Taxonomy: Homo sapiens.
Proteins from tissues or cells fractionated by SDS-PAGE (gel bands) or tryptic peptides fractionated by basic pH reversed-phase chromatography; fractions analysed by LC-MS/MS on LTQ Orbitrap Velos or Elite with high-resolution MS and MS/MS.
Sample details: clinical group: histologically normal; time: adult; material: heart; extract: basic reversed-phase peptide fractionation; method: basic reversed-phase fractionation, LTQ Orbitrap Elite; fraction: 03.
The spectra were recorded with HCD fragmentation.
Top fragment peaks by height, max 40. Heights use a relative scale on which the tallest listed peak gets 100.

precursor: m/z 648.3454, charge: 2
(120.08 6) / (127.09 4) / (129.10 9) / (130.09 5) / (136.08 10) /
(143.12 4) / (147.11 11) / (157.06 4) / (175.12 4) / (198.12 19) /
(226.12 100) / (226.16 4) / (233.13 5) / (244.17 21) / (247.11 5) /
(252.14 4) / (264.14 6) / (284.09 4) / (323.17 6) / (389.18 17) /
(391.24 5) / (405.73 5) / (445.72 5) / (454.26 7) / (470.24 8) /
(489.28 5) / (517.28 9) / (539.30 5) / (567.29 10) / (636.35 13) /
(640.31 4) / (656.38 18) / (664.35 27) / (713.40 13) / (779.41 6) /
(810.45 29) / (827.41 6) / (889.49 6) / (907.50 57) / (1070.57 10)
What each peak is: 120.08 immonium F; 129.10 y1-H2O; 130.09 y1-NH3; 136.08 immonium Y; 147.11 y1; 198.12 a2; 226.12 b2; 226.16 y2-H2O; 244.17 y2; 252.14 int PPG; 323.17 int GPPA; 389.18 b3; 391.24 y3; 405.73 y8++; 454.26 y9++; 517.28 int PPGPPA; 567.29 int PGPPAF; 640.31 b6; 656.38 y6; 713.40 y7; 810.45 y8; 907.50 y9; 1070.57 y10
Peptide call: PQYPPGPPAFPK, 99%
Chemical formula: C64H90N14O15
Monoisotopic mass: 1294.6710 Da
Matched intensity: 77%
Protein match: Titin (TTN, Q8WZ42)
Organism: Homo sapiens
Observed mass: 1294.676 Da